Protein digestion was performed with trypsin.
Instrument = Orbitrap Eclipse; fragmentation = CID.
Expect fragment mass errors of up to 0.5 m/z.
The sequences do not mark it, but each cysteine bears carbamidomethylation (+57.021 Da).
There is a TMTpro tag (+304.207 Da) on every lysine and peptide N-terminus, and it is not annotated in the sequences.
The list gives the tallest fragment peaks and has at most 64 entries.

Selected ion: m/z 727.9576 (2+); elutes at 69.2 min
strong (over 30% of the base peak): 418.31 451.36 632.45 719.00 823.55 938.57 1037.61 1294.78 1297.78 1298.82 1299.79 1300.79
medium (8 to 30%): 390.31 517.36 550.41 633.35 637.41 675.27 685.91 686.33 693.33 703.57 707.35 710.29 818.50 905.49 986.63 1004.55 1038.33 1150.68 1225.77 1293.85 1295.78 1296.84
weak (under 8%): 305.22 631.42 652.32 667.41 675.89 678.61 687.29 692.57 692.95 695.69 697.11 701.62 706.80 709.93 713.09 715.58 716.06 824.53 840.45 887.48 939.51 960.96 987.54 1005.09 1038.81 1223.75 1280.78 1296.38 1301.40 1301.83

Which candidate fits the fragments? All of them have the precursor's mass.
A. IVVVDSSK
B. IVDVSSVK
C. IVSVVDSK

Option B, IVDVSSVK. Match counts for b and y ions: 7 for A, 12 for B and 7 for C.

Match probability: 99%
Assigned peaks: [(451.36, "y1"), (550.41, "y2"), (637.41, "y3"), (823.55, "y5"), (938.57, "y6"), (1037.61, "y7"), (418.31, "b1"), (517.36, "b2"), (632.45, "b3"), (818.50, "b5"), (905.49, "b6"), (1004.55, "b7"), (707.35, "y4-NH3"), (887.48, "b6-H2O"), (986.63, "b7-H2O"), (390.31, "a1"), (719.00, "prec-H2O^2+"), (633.35, "b3 13C"), (824.53, "y5 13C"), (939.51, "y6 13C"), (987.54, "b7-H2O 13C")]